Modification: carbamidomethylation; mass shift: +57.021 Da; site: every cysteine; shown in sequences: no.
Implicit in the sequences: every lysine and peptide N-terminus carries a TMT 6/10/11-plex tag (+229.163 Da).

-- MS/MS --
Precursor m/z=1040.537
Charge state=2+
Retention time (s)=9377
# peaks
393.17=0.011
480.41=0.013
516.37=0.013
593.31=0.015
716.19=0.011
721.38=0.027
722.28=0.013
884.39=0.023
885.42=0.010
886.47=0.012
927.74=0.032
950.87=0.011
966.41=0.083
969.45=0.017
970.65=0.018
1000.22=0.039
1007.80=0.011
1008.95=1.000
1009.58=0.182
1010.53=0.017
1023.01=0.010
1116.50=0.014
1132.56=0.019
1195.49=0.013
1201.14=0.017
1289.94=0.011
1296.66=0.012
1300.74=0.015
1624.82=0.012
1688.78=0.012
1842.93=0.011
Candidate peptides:
* YSLQYYM(ox)GLAEELVR, very likely
Mods: oxidation on M7 | Formula: C92[13C]4H147N20[15N]O28S | Calculated monoisotopic mass: 2079.0550 Da | Matched intensity: 7% | Cleavages seen: 5 of 14 | Protein: Pyruvate carboxylase, mitochondrial (PC, P11498) | Neutral mass: 2079.059 Da | Residues the ladder does not order: S2-L3, Y6-E11, E12-R15
Matched peaks: 516.37: y4+; 393.17: b1+; 593.31: b3+; 721.38: b4+; 884.39: b5+; 722.28: b4+ iso1; 885.42: b5+ iso1

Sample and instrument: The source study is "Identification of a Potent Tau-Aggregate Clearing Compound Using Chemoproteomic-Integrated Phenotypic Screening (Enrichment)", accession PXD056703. Sample source (organism): Homo sapiens. The sample: strain: SH-SY5Y; material: cell lysate; extract: streptavidin enrichment of probe-labelled proteins. Digestion was done with trypsin. Setup: Orbitrap Fusion Lumos, CID. MS2 resolution: low (0.5 m/z tolerance).